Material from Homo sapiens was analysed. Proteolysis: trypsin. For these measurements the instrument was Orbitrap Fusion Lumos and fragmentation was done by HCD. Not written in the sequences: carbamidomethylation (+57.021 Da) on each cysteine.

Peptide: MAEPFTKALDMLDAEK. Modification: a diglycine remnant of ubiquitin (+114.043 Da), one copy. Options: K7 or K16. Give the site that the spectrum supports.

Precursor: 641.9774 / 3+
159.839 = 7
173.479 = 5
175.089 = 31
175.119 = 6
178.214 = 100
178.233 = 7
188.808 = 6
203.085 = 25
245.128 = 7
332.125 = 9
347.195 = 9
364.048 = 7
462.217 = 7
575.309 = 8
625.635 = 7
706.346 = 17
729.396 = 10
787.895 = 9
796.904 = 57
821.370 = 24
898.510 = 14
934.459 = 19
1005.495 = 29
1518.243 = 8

Position of the modification: K7. Written out: MAEPFTK(+114.04)ALDMLDAEK. Ion(s) y7 at 821.370, y8 at 934.459 and y9 at 1005.495: match for K7, no match for K16.

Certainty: 99%
Assignments: y3 = 347.195; y4 = 462.217; y5 = 575.309; y6 = 706.346; y7 = 821.370; y8 = 934.459; y9 = 1005.495; y13(2+) = 796.904; b2 = 203.085; b3 = 332.125; y13-18(2+) = 787.895; a2 = 175.089; int PF = 245.128